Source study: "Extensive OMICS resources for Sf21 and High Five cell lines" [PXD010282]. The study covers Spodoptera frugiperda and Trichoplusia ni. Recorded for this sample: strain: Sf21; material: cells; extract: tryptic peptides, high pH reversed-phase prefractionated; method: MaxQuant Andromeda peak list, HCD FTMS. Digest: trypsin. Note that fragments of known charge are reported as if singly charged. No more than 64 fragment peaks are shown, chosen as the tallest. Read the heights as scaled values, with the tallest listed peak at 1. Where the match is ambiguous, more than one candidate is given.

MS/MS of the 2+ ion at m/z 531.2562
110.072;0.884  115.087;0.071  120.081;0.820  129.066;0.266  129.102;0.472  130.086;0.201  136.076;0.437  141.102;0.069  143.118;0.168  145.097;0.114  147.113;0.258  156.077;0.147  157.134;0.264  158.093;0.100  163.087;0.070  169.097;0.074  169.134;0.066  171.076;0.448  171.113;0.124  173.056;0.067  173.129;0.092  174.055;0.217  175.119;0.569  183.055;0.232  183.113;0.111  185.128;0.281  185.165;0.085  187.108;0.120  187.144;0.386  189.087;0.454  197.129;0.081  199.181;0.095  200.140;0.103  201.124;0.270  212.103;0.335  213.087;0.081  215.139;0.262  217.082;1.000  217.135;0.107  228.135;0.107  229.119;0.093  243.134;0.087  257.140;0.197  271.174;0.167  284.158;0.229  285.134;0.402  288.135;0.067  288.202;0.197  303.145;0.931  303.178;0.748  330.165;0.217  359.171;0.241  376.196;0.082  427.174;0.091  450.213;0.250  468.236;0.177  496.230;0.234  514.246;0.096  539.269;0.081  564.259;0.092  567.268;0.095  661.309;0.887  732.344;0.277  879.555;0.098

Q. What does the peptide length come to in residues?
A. A total of 9 residues.

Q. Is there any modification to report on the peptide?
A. No, there is none to report.

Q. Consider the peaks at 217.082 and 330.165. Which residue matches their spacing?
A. The spacing comes out at 113.083. That corresponds to leucine or isoleucine (L/I), residue mass 113.084.

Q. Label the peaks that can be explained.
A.
mz,ion
303.145,y2 +HF
450.213,y3 +F
564.259,y4 +N
661.309,y5 +P
732.344,y6 +A
217.082,b2 +TD
330.165,b3 +I
285.134,y2-18
189.087,a2
359.171,internal-PNF
496.230,internal-PNFH
110.072,immonium H
120.081,immonium F

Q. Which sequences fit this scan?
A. TDIAPNFHF (confidence 99%)

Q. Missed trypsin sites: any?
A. None.

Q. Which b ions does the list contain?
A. b2 and b3.